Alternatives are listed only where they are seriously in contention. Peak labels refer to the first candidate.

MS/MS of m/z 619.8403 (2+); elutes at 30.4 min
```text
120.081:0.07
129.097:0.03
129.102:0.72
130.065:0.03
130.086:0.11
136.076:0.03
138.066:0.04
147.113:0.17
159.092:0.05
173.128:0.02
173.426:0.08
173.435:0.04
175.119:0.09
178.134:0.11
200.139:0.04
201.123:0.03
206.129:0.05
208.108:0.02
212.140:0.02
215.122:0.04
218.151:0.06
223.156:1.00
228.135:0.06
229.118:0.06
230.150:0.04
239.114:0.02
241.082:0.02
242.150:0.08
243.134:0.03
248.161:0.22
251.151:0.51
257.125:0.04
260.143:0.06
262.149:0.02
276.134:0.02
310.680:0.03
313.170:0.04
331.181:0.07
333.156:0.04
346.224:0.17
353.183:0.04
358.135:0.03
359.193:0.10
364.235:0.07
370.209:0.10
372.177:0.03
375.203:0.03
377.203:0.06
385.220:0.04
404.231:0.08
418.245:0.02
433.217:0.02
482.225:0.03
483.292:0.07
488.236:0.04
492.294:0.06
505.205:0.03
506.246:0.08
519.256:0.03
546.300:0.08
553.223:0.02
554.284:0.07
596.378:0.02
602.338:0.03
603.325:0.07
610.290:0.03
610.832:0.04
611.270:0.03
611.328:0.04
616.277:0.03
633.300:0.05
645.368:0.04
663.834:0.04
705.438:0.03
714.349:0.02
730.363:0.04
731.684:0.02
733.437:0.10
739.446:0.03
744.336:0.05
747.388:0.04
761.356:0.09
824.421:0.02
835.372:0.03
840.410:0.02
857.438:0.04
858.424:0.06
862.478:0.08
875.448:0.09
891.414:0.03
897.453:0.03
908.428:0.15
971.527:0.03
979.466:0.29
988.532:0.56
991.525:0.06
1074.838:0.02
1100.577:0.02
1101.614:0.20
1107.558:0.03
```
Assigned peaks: 147.113: y1 +K; 248.161: y2 +T; 377.203: y3 +E; 506.246: y4 +E; 747.388: y6 +QL; 875.448: y7 +Q; 988.532: y8 +L; 1101.614: y9 +I; 251.151: b2 +HI; 364.235: b3 +L; 492.294: b4 +Q; 310.680: b5++ +Q; 733.437: b6 +L; 862.478: b7 +E; 991.525: b8 +E; 129.102: y1-H2O; 130.086: y1-NH3; 230.150: y2-H2O; 359.193: y3-H2O; 488.236: y4-H2O; 730.363: y6-NH3; 857.438: y7-H2O; 858.424: y7-NH3; 346.224: b3-H2O; 602.338: b5-H2O; 603.325: b5-NH3; 223.156: a2; 705.438: a6; 610.832: precursor-H2O++; 611.328: precursor-NH3++; 242.150: int LQ; 243.134: int LE; 257.125: int QQ; 370.209: int LQQ; 372.177: int LEE; 483.292: int ILQQ
Peptide candidates:
#1 HILQQLEETK (near certain, 99%)
Calculated mass: 1237.6667 Da; Mass error: -0.5 ppm; Bond coverage: 9 of 9; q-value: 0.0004; Organism: Beta vulgaris

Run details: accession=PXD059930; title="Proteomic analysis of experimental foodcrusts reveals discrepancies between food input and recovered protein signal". Salmon, beef fat and beetroot were mixed in 20% steps (21 mixtures), cooked repeatedly in ceramic vessels and the charred foodcrust was sampled after the 1st, 5th and 9th cooking and after 52 days of burial. Proteomics tested how well the recovered proteins reflect the food input. This deposit holds a few food reference runs and a foodcrust run. enzyme=trypsin. The spectra come from Orbitrap Fusion, and fragmentation was by HCD.